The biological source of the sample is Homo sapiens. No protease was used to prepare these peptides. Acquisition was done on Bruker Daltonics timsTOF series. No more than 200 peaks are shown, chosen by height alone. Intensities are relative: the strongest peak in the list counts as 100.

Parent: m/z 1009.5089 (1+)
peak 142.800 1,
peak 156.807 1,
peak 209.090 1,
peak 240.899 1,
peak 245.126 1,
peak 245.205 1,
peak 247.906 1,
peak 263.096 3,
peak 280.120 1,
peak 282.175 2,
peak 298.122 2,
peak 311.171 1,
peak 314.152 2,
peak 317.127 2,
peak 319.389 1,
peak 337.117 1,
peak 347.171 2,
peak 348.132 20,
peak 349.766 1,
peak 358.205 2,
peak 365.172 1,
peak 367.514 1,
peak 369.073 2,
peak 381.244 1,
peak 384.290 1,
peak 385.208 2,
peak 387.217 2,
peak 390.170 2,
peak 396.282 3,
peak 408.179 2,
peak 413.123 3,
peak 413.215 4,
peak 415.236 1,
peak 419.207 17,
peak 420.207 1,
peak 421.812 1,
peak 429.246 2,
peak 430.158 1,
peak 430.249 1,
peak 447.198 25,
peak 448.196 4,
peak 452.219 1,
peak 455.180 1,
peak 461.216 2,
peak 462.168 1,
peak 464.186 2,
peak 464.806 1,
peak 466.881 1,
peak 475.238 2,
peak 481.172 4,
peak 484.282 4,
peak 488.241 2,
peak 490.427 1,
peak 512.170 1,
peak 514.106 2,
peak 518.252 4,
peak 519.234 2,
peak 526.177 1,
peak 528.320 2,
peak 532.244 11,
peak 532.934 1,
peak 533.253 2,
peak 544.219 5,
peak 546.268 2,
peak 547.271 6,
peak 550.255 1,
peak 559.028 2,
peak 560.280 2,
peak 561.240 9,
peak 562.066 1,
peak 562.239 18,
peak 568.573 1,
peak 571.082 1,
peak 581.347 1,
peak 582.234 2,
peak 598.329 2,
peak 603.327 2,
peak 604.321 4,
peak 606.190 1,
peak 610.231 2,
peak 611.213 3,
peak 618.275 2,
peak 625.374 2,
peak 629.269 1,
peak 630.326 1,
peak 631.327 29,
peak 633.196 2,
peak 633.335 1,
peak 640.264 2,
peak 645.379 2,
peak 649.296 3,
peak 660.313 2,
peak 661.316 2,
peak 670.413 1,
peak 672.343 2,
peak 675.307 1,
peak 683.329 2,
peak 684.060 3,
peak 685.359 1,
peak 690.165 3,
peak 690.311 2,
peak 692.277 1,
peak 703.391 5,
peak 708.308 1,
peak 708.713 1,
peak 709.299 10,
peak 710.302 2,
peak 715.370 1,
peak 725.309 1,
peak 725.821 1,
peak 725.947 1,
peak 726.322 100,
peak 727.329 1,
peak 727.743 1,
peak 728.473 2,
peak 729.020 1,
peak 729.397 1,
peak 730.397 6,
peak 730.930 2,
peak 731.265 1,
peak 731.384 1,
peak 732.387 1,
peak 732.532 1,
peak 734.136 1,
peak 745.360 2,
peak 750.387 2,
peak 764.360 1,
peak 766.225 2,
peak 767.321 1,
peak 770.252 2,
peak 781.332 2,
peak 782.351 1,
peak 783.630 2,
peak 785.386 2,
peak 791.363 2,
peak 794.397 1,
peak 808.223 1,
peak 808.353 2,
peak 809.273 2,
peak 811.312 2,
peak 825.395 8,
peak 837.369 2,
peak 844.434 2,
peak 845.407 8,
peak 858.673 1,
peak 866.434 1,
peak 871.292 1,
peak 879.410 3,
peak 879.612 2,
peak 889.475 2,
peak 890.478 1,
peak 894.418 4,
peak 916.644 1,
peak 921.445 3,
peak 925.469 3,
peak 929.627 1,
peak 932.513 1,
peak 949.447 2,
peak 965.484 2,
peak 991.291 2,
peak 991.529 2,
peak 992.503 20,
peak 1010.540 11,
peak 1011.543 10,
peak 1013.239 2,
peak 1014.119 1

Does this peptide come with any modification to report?
No, none.

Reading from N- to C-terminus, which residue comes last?
Phenylalanine, i.e. F.

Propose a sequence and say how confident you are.
LAVPFCVNF (prob. 0.99)

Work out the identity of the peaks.
726.322 (y6); 631.327 (b6); 447.198 (int VPFC); 992.503 (parent-NH3); 348.132 (int PFC); 709.299 (y6-NH3); 561.240 (int PFCVN); 825.395 (y7); 730.397 (b7); 448.196 (int VPFC isotope); 879.410 (y8-NH3); 603.327 (a6); 710.302 (y6-NH3 isotope); 808.353 (y7-NH3); 844.434 (b8); 991.529 (parent-H2O); 317.127 (int CVN); 528.320 (b5); 381.244 (b4); 629.269 (y5); 280.120 (y2); 415.236 (int AVPF); 727.329 (y6 isotope)